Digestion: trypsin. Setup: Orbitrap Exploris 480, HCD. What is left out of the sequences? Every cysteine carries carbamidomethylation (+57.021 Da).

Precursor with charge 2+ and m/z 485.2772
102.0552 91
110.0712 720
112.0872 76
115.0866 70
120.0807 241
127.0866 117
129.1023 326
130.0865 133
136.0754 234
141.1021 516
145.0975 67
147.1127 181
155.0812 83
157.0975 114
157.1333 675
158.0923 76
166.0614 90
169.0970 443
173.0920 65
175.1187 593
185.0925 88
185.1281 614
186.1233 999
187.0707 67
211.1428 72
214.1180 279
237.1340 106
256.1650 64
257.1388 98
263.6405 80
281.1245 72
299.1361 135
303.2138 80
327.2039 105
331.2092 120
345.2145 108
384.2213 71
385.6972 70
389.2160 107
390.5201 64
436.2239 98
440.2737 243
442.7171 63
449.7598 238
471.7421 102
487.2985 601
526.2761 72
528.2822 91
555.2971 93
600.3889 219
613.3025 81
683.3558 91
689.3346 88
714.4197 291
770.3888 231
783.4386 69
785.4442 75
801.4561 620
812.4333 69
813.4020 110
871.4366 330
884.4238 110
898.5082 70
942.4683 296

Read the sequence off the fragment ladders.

Precursor m/z = 485.2772, charge = 2+, neutral mass = 968.540 Da.

Take water plus a proton (19.018) as the start and read the y series from the C-terminus:
y1 175.1187: +156.1009 = R
y? 331.2092: +156.0905 = a gap (could be R, or G + V, in either order)
y? 487.2985: +156.0893 = a gap (could be R, or G + V, in either order)
y? 600.3889: +113.0904 = L/I
y? 714.4197: +114.0308 = N
y? 801.4561: +87.0364 = S
y? 898.5082: +97.0521 = P
Going from the last y ion to the whole peptide (MH+): 71.04 = A

Result: APSNL[156.0893][156.0905]R, incomplete where a mass is shown. Leu and Ile weigh the same, so both are written L.

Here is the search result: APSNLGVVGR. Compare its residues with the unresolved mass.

156.0893 = GV (calculated 156.090)
156.0905 = VG (calculated 156.090)
Total: 968.540 Da calculated, 968.540 Da from the precursor.

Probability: 0.99
Annotation:
112.0872 → imm. R-NH3
141.1021 → a2
158.0923 → y1-NH3
169.0970 → b2
175.1187 → y1
256.1650 → internal GVV
281.1245 → internal PSN-H2O
299.1361 → internal PSN
331.2092 → y3
384.2213 → internal NLGV
449.7598 → y9 2+
487.2985 → y5
600.3889 → y6
714.4197 → y7
783.4386 → y8-H2O
801.4561 → y8
898.5082 → y9